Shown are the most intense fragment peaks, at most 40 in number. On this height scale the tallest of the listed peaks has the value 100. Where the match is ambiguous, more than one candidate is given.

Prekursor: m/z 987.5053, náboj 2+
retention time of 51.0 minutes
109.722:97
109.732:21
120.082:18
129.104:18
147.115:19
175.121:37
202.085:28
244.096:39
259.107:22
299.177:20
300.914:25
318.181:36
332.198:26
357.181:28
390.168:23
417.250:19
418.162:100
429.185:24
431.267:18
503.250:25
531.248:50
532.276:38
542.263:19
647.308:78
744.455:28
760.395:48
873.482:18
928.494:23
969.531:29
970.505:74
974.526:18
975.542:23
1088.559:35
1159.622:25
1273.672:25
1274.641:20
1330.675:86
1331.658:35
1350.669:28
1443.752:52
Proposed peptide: SSNEILGNANTLLN(deam)DVNGK
P(correct): 0.99
Other possibilities: none in contention
Precursor mass error: +13.1 ppm
Share of listed intensity explained: 52%
Cleavages seen: 11 of 18
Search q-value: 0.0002
Residues the ladder does not order: S1-E4, G7-N10, N17-G18
Peak assignments:
109.722:97 (unknown)
109.732:21 (unknown)
120.082:18 (unknown)
129.104:18 (y1-H2O)
147.115:19 (y1)
175.121:37 (unknown)
202.085:28 (int SN)
244.096:39 (int NE)
259.107:22 (unknown)
299.177:20 (unknown)
300.914:25 (unknown)
318.181:36 (y3)
332.198:26 (unknown)
357.181:28 (int NEI)
390.168:23 (a4)
417.250:19 (y4)
418.162:100 (b4)
429.185:24 (unknown)
431.267:18 (unknown)
503.250:25 (a5)
531.248:50 (b5)
532.276:38 (y5)
542.263:19 (unknown)
647.308:78 (y6)
744.455:28 (unknown)
760.395:48 (y7)
873.482:18 (y8)
928.494:23 (unknown)
969.531:29 (unknown)
970.505:74 (unknown)
974.526:18 (y9)
975.542:23 (unknown)
1088.559:35 (unknown)
1159.622:25 (unknown)
1273.672:25 (unknown)
1274.641:20 (unknown)
1330.675:86 (y13)
1331.658:35 (unknown)
1350.669:28 (unknown)
1443.752:52 (y14)

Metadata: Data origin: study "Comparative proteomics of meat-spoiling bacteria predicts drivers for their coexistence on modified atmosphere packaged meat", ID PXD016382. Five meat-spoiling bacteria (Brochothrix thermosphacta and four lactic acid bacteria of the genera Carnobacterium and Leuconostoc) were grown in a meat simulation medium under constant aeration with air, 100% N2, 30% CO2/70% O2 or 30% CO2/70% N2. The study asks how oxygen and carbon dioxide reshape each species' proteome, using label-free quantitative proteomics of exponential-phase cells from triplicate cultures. Cleavage enzyme: trypsin. Mass spectrometer Q Exactive HF-X, fragmentation HCD.